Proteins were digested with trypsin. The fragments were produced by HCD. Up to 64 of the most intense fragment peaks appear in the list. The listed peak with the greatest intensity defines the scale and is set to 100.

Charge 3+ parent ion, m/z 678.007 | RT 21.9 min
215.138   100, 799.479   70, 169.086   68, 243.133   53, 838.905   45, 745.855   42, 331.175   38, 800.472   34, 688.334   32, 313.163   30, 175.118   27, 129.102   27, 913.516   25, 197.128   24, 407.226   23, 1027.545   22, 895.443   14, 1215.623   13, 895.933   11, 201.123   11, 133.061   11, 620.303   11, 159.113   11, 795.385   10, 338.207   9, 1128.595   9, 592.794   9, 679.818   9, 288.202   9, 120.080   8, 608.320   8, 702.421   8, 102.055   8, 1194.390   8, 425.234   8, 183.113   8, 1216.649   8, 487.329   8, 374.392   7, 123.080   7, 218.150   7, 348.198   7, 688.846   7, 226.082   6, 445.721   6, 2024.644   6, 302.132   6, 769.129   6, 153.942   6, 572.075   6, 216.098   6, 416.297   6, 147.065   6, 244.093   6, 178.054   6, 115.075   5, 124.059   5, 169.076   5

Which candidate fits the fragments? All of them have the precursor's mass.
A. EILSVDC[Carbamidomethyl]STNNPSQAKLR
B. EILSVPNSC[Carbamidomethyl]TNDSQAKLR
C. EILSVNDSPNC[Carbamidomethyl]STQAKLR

It's A: EILSVDC[Carbamidomethyl]STNNPSQAKLR.

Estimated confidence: 99%
Fragment annotation:
102.055	a1
175.118	y1
183.113	int. LS-H2O
201.123	int. LS
215.138	a2
216.098	int. TN
243.133	b2
288.202	y2
302.132	int. SVD
338.207	b3-H2O
416.297	y3
425.234	b4-H2O
487.329	y4
608.320	y11²⁺
679.818	y12-NH3²⁺
688.334	y12²⁺
702.421	y6
745.855	y13²⁺
795.385	y14²⁺
799.479	y7
838.905	y15²⁺
895.443	y16²⁺
913.516	y8
1027.545	y9
1128.595	y10
1215.623	y11